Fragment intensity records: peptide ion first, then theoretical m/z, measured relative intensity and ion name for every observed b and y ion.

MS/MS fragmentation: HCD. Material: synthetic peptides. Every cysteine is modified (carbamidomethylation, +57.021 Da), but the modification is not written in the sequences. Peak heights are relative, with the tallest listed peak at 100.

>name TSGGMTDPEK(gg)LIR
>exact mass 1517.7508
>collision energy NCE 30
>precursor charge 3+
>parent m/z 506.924
[175.119,17] y1
[189.087,26] b2
[288.203,11] y2
[303.130,3] b4
[322.216,2] y4++
[401.287,16] y3
[434.170,6] b5
[435.264,100] y6++
[492.777,7] y7++
[543.301,8] y8++
[608.821,11] y9++
[637.332,9] y10++
[643.425,18] y4
[650.245,6] b7
[665.843,15] y11++
[709.359,11] y12++
[772.468,11] y5
[869.520,68] y6
[984.547,21] y7
[1085.595,13] y8
[1216.635,1] y9
END

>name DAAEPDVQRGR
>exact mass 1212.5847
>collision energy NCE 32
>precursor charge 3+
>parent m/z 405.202
[175.119,6] y1
[187.071,26] b2
[232.140,3] y2
[258.108,4] b3
[258.654,1] y4++
[308.188,41] y5++
[365.701,7] y6++
[414.228,100] y7++
[478.749,14] y8++
[514.268,58] y9++
[549.786,3] y10++
[615.369,2] y5
[730.395,2] y6
[827.448,4] y7
END

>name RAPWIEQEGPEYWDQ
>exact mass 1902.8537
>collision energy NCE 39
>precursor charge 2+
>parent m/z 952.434
[147.076,48] y1
[228.146,34] b2
[262.103,46] y2
[448.183,8] y3
[511.278,32] b4
[534.267,5] b9++
[624.362,36] b5
[753.404,55] b6
[881.463,24] b7
[1010.505,50] b8
[1067.527,47] b9
[1164.580,4] b10
[1293.622,100] b11
[1456.686,16] b12
[1757.792,6] b14
END

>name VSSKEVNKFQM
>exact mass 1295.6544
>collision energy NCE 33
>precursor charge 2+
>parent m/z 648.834
[150.058,54] y1
[187.108,96] b2
[278.117,71] y2
[425.185,39] y3
[510.280,32] b9++
[512.268,57] y8++
[531.277,89] b5
[553.280,43] y4
[555.784,57] y9++
[574.309,61] b10++
[599.300,82] y10++
[630.346,68] b6
[667.323,100] y5
[744.389,43] b7
[766.392,96] y6
[872.484,61] b8
[895.434,75] y7
[1110.561,50] y9
END

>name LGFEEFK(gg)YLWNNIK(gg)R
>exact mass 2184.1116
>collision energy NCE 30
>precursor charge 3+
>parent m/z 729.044
[171.113,13] b2
[175.119,26] y1
[318.181,18] b3
[417.257,28] y2
[447.224,15] b4
[472.757,15] y6++
[530.341,20] y3
[576.266,10] b5
[610.830,5] y8++
[644.384,37] y4
[723.335,11] b6
[731.899,12] y9++
[758.427,99] y5
[805.434,22] y10++
[869.955,15] y11++
[934.476,29] y12++
[944.506,100] y6
[965.473,12] b7
[1008.010,8] y13++
[1036.521,33] y14++
[1057.590,31] y7
[1128.536,23] b8
[1220.653,27] y8
[1241.620,14] b9
END

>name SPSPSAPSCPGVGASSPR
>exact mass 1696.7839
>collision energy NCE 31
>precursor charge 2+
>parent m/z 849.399
[185.092,20] b2
[272.124,11] b3
[272.172,3] y2
[359.204,2] y3
[369.177,2] b4
[446.236,2] y4
[456.209,2] b5
[494.237,2] y10++
[517.273,3] y5
[527.246,15] b6
[574.294,10] y6
[586.280,16] y12++
[621.798,12] y13++
[713.841,28] y15++
[757.357,4] y16++
[805.883,3] y17++
[827.437,33] y9
[871.361,2] b9
[987.468,7] y10
[1074.500,7] y11
[1171.552,100] y12
[1242.590,10] y13
[1329.622,10] y14
[1426.674,12] y15
[1513.706,9] y16
END